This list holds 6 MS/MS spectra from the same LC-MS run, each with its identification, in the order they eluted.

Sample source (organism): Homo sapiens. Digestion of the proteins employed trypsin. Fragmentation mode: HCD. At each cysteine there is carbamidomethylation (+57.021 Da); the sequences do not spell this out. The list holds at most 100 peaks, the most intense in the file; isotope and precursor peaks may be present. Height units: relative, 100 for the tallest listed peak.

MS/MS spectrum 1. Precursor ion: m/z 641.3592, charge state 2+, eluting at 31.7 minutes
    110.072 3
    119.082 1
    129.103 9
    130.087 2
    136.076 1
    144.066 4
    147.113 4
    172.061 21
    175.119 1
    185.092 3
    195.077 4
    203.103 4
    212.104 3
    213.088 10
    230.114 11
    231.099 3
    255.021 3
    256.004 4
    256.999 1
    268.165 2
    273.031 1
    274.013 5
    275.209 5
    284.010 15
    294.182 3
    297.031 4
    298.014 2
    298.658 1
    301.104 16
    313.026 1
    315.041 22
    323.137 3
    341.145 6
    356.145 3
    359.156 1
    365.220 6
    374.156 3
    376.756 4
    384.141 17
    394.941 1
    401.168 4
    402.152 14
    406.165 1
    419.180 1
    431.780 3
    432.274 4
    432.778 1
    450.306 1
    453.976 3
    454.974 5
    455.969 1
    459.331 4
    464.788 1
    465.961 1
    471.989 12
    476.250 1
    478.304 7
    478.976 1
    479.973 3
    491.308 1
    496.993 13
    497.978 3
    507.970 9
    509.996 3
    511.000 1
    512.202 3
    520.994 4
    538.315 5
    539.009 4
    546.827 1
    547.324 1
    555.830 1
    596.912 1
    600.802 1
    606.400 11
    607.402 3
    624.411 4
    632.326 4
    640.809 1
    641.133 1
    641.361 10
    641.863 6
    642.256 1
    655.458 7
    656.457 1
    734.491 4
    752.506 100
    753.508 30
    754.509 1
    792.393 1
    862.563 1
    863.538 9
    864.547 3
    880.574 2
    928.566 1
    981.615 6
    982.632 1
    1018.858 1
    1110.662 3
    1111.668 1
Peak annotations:
y1	147.113
y2	275.209
y4	459.331
y6	655.458
y7	752.506
y7(2+)	376.756
y9	981.615
y9(2+)	491.308
y10	1110.662
y10(2+)	555.830
b1	172.061
b2	301.104
b3	402.152
y1-H2O	129.103
y1-NH3	130.087
y8-NH3	863.538
y8-NH3(2+)	432.274
y10-H2O(2+)	546.827
b3-H2O	384.141
b4-H2O	512.202
a1	144.066
a3	374.156
precursor(2+)	641.361
int ET-CO	203.103
int TQ-H2O	212.104
int ET-H2O	213.088
int TQ	230.114
int ET	231.099
int PVA	268.165
int PPV	294.182
int ETQ-H2O	341.145
int ETQ	359.156
int PPVA	365.220
int PPVAL	478.304
int PPVALK	606.400
y8-NH3(2+) iso1	432.778
int PPVALK iso1	607.402
precursor(2+) iso1	641.863
y6 iso1	656.457
y7 iso1	753.508
y7 iso2	754.509
y8-NH3 iso1	864.547
y10 iso1	1111.668
Candidate: [Acetyl]-EETQPPVALKK [99%]

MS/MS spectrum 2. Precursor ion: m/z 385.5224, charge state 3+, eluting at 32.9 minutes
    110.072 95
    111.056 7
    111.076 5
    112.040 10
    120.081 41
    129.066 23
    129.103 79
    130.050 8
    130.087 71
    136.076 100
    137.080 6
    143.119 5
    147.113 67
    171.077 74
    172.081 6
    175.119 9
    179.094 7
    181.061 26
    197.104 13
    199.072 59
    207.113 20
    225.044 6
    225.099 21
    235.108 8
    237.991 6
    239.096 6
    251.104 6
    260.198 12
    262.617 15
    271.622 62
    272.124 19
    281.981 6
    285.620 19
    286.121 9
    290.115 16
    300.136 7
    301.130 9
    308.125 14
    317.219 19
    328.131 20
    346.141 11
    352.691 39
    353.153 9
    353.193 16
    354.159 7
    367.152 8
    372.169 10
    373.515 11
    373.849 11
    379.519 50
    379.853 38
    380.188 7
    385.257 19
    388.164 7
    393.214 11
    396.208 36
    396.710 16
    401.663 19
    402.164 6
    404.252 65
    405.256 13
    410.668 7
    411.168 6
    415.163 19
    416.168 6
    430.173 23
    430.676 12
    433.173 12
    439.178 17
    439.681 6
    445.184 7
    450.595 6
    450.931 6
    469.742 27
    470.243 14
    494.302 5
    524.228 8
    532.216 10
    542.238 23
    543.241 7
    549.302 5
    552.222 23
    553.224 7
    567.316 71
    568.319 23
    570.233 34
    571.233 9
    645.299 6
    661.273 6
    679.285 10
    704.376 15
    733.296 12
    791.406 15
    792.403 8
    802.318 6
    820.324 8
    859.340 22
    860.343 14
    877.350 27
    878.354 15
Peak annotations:
y1	147.113
y2	260.198
y3	317.219
y4	404.252
y5	567.316
y6	704.376
y6(2+)	352.691
y7	791.406
y7(2+)	396.208
y8(2+)	469.742
b1	130.050
y1-H2O	129.103
y1-NH3	130.087
y5-H2O	549.302
b2-H2O	199.072
b3-H2O	346.141
b4-H2O	433.173
b5-H2O	570.233
b5-H2O(2+)	285.620
b6-H2O	733.296
b6-H2O(2+)	367.152
b7-H2O	820.324
b7-H2O(2+)	410.668
b8-H2O	877.350
b8-H2O(2+)	439.178
precursor-H2O(3+)	379.519
int SH-CO	197.104
int SF-CO	207.113
int SH	225.099
int SF	235.108
int YS	251.104
int YSG-H2O	290.115
int HY	301.130
int YSG	308.125
int FSH-H2O	354.159
int FSH	372.169
int SHY	388.164
int HYSG	445.184
imm. H	110.072
imm. F	120.081
imm. Y	136.076
imm. H iso1	111.076
imm. Y iso1	137.080
b5-H2O(2+) iso1	286.121
y6(2+) iso1	353.193
precursor-H2O(3+) iso1	379.853
precursor-H2O(3+) iso2	380.188
y7(2+) iso1	396.710
y4 iso1	405.256
b7-H2O(2+) iso1	411.168
b8-H2O(2+) iso1	439.681
y8(2+) iso1	470.243
y5 iso1	568.319
b5-H2O iso1	571.233
y7 iso1	792.403
b8-H2O iso1	878.354
Candidate: [Acetyl]-SSFSHYSGLK [99%]

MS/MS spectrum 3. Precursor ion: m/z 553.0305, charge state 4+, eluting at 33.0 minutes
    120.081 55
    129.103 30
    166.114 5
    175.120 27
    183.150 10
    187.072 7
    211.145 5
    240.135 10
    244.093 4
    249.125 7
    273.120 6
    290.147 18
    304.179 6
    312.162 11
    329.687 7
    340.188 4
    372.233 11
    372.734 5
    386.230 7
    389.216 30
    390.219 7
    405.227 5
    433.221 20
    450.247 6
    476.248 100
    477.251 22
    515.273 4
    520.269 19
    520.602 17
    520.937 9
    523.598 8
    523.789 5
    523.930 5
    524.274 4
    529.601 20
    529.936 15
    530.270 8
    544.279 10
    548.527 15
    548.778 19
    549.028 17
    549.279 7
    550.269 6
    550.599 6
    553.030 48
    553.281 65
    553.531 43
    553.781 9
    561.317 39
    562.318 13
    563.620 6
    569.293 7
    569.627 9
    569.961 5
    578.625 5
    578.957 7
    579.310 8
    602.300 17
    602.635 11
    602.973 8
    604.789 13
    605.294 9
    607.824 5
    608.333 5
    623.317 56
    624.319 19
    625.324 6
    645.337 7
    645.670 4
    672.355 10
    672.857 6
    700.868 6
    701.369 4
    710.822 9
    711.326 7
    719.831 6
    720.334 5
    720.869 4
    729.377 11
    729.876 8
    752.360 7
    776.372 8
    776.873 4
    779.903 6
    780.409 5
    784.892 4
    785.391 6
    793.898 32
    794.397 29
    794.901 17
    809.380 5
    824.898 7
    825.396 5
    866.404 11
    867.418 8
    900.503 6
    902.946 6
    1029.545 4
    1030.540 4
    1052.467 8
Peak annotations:
y1	175.120
y2	290.147
y3	389.216
y4	476.248
y5	623.317
y5(2+)	312.162
y6	752.360
y7	809.380
y8	866.404
y10	1052.467
y13(2+)	719.831
y14(2+)	776.372
y15(2+)	824.898
y15(3+)	550.269
b2	304.179
b3	433.221
b4	561.317
b5(2+)	329.687
b6(2+)	386.230
b7	900.503
b8	1029.545
b8(2+)	515.273
b10(2+)	607.824
b11(2+)	672.355
b12(2+)	700.868
b13(2+)	729.377
b14(2+)	793.898
b14(3+)	529.601
b15(3+)	578.625
y2-NH3	273.120
y13-H2O(2+)	710.822
b13-NH3(2+)	720.869
b14-H2O(2+)	784.892
b14-NH3(2+)	785.391
a3	405.227
precursor-H2O(4+)	548.527
precursor-NH3(4+)	548.778
precursor(4+)	553.030
int PL-CO	183.150
int GE	187.072
int PL	211.145
int GEG	244.093
int PLE	340.188
imm. F	120.081
y3 iso1	390.219
y4 iso1	477.251
b14(3+) iso1	529.936
b14(3+) iso2	530.270
precursor-NH3(4+) iso1	549.028
precursor-NH3(4+) iso2	549.279
y15(3+) iso1	550.599
precursor(4+) iso1	553.281
precursor(4+) iso2	553.531
precursor(4+) iso3	553.781
b4 iso1	562.318
b15(3+) iso1	578.957
y5 iso1	624.319
y5 iso2	625.324
b11(2+) iso1	672.857
b12(2+) iso1	701.369
y13-H2O(2+) iso1	711.326
y13(2+) iso1	720.334
b13(2+) iso1	729.876
y14(2+) iso1	776.873
b14(2+) iso1	794.397
b14(2+) iso2	794.901
y15(2+) iso1	825.396
b8 iso1	1030.540
Candidate: RFEKPLEEKGEGGEFSVDR [99%]

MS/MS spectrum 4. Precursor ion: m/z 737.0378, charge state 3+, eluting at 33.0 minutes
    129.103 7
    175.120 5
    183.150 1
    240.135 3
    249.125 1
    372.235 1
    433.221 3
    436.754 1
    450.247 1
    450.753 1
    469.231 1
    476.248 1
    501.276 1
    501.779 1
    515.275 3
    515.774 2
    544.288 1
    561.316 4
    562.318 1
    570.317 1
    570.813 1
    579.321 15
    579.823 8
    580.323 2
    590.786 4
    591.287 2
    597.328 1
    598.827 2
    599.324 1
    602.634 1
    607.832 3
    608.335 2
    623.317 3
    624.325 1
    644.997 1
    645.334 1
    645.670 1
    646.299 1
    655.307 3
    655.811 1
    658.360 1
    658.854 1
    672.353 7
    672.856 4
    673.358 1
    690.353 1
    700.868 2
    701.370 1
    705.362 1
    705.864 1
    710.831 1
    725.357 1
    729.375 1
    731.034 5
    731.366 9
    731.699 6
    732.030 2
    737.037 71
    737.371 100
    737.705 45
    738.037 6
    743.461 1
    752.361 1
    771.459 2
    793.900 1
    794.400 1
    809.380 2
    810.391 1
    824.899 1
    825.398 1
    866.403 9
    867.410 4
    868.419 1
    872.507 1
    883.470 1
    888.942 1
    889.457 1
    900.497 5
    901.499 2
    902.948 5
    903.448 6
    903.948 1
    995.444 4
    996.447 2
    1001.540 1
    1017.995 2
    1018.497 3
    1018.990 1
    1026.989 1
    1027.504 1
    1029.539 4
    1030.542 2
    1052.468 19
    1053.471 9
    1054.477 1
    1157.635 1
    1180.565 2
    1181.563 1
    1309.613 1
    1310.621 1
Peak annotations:
y1	175.120
y4	476.248
y5	623.317
y6	752.361
y7	809.380
y8	866.403
y9	995.444
y10	1052.468
y11	1180.565
y11(2+)	590.786
y12	1309.613
y12(2+)	655.307
y15(2+)	824.899
y16(2+)	888.942
b3	433.221
b4	561.316
b6	771.459
b7	900.497
b7(2+)	450.753
b8	1029.539
b8(2+)	515.275
b9	1157.635
b9(2+)	579.321
b10(2+)	607.832
b11(2+)	672.353
b12(2+)	700.868
b13(2+)	729.375
b14(2+)	793.900
b18(2+)	1017.995
y12-H2O(2+)	646.299
y13-H2O(2+)	710.831
y18-NH3(2+)	1018.497
b4-NH3	544.288
b7-NH3	883.470
b9-H2O(2+)	570.317
b9-NH3(2+)	570.813
b10-H2O(2+)	598.827
a6	743.461
a7	872.507
a8	1001.540
precursor-H2O(3+)	731.034
precursor-NH3(3+)	731.366
precursor(3+)	737.037
int PLEE	469.231
int PLEEK	597.328
b8(2+) iso1	515.774
b4 iso1	562.318
b9(2+) iso1	579.823
b9(2+) iso2	580.323
y11(2+) iso1	591.287
b10-H2O(2+) iso1	599.324
b10(2+) iso1	608.335
y5 iso1	624.325
y12(2+) iso1	655.811
b11(2+) iso1	672.856
b11(2+) iso2	673.358
b12(2+) iso1	701.370
precursor-NH3(3+) iso1	731.699
precursor-NH3(3+) iso2	732.030
precursor(3+) iso1	737.371
precursor(3+) iso2	737.705
precursor(3+) iso3	738.037
b14(2+) iso1	794.400
y15(2+) iso1	825.398
y8 iso1	867.410
y8 iso2	868.419
b7 iso1	901.499
y9 iso1	996.447
y18-NH3(2+) iso1	1018.990
b8 iso1	1030.542
y10 iso1	1053.471
y10 iso2	1054.477
y11 iso1	1181.563
y12 iso1	1310.621
Candidate: RFEKPLEEKGEGGEFSVDR [99%]

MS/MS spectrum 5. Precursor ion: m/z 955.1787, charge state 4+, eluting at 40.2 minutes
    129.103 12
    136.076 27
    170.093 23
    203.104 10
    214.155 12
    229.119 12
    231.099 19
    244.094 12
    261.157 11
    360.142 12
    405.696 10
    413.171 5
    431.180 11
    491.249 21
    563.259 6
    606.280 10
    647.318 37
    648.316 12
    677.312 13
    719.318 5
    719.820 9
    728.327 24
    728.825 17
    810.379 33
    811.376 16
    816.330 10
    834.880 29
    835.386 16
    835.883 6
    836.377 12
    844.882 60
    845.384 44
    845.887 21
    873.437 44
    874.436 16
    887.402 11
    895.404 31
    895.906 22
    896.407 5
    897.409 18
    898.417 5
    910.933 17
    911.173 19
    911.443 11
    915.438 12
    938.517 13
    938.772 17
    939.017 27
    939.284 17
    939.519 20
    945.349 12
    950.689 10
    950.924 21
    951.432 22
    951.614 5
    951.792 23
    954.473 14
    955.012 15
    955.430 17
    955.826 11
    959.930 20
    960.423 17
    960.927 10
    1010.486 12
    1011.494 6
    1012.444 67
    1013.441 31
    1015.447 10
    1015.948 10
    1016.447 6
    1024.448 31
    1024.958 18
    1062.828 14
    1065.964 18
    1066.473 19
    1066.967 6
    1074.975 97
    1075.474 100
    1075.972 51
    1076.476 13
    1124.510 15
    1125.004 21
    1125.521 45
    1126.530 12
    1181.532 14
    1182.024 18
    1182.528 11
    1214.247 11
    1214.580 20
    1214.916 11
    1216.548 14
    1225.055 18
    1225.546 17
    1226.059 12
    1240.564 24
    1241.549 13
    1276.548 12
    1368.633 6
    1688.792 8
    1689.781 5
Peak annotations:
y2	261.157
y4	491.249
y5	606.280
y6	677.312
y8	873.437
y9	1010.486
y15(2+)	844.882
y16(2+)	895.404
y17(2+)	959.930
y18(2+)	1024.448
y19(2+)	1074.975
y20(2+)	1124.510
y21(2+)	1181.532
y22(2+)	1225.055
y32(3+)	1216.548
b10	1241.549
y1-H2O	129.103
y15-NH3(2+)	836.377
y18-H2O(2+)	1015.447
y19-H2O(2+)	1065.964
precursor-H2O(4+)	950.689
precursor-NH3(4+)	950.924
int TE-CO	203.104
int DL	229.119
int TE	231.099
int DQ	244.094
int TEE	360.142
int PEGE	413.171
int SDLD	431.180
imm. Y	136.076
y15(2+) iso1	845.384
y15(2+) iso2	845.887
y8 iso1	874.436
y16(2+) iso1	895.906
y16(2+) iso2	896.407
y17(2+) iso1	960.423
y17(2+) iso2	960.927
y9 iso1	1011.494
y18-H2O(2+) iso1	1015.948
y18-H2O(2+) iso2	1016.447
y18(2+) iso1	1024.958
y19-H2O(2+) iso1	1066.473
y19-H2O(2+) iso2	1066.967
y19(2+) iso1	1075.474
y19(2+) iso2	1075.972
y19(2+) iso3	1076.476
y20(2+) iso1	1125.004
y21(2+) iso1	1182.024
y21(2+) iso2	1182.528
Candidate: [Acetyl]-QISYNYSDLDQSNVTEETPEGEEHHPVADTENK [99%]

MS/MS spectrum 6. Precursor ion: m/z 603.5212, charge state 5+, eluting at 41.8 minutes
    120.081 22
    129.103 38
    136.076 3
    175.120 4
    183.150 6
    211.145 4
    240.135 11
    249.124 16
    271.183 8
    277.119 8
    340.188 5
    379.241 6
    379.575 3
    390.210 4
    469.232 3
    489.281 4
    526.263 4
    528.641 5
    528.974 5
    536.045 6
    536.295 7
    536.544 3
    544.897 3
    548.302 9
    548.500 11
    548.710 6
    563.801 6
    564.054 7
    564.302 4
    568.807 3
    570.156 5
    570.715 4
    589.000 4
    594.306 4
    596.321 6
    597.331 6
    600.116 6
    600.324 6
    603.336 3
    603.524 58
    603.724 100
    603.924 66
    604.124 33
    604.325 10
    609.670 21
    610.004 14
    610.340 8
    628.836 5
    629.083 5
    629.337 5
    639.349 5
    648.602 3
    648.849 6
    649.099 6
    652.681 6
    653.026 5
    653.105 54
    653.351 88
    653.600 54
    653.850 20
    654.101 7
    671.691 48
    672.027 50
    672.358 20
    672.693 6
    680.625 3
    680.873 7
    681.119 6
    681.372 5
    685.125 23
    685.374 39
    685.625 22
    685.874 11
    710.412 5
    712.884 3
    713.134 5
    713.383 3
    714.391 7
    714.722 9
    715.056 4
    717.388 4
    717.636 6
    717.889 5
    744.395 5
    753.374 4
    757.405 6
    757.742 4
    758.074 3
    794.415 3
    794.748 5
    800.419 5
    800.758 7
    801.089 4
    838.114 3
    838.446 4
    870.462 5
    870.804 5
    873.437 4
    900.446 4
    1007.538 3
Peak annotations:
y1	175.120
y4(2+)	271.183
y9(3+)	379.241
y13(3+)	528.641
y16(3+)	609.670
y17(3+)	652.681
y18(3+)	671.691
y19(3+)	714.391
y20(3+)	757.405
y21(3+)	800.419
y22(3+)	838.114
y23(3+)	870.462
y24(5+)	548.302
b2	277.119
b6	744.395
b7	873.437
b10(2+)	594.306
y12-NH3(2+)	710.412
a2	249.124
precursor-NH3(5+)	600.116
precursor(5+)	603.524
int PLE	340.188
int PLEE	469.232
int PLEEK	597.331
imm. F	120.081
y9(3+) iso1	379.575
y13(3+) iso1	528.974
y24(5+) iso1	548.500
precursor(5+) iso1	603.724
precursor(5+) iso2	603.924
precursor(5+) iso3	604.124
y16(3+) iso1	610.004
y16(3+) iso2	610.340
y18(3+) iso1	672.027
y18(3+) iso2	672.358
y18(3+) iso3	672.693
y19(3+) iso1	714.722
y19(3+) iso2	715.056
y20(3+) iso1	757.742
y20(3+) iso2	758.074
y21(3+) iso1	800.758
y21(3+) iso2	801.089
y22(3+) iso1	838.446
y23(3+) iso1	870.804
Candidate: FEKPLEEKGEGGEFSVDRPIIDRPIR [99%]